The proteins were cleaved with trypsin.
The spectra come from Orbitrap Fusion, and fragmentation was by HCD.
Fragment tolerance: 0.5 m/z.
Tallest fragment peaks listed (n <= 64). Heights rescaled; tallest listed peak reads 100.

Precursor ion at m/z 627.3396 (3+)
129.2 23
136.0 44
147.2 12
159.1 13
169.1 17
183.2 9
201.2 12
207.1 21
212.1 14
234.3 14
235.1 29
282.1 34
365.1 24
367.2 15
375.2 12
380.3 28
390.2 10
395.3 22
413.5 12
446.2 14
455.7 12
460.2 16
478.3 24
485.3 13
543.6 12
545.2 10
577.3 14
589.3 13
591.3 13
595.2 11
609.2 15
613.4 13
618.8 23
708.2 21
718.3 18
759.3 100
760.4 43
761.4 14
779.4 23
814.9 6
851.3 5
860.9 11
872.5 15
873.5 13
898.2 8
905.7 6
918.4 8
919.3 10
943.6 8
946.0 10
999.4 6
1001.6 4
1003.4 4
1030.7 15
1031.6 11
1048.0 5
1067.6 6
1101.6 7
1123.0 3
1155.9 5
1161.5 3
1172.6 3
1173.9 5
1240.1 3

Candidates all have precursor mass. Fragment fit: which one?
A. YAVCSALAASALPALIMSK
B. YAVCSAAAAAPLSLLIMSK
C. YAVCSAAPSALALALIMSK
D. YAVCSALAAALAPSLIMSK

A, namely YAVCSALAASALPALIMSK.

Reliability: 0.99
Identified fragments: 136.0 -> imm Y | 147.2 -> y1 | 183.2 -> y3^2 | 207.1 -> a2 | 234.3 -> y2 | 235.1 -> b2 | 365.1 -> y3 | 380.3 -> y7^2 | 460.2 -> y4-18 or b10-18^2 | 478.3 -> y4 | 577.3 -> b6-18 | 591.3 -> y5 | 595.2 -> b6 | 708.2 -> b7 | 759.3 -> y7 | 760.4 -> y7 isotope | 779.4 -> b8 | 872.5 -> y8 | 943.6 -> y9 | 1030.7 -> y10 | 1031.6 -> y10 isotope | 1101.6 -> y11 | 1172.6 -> y12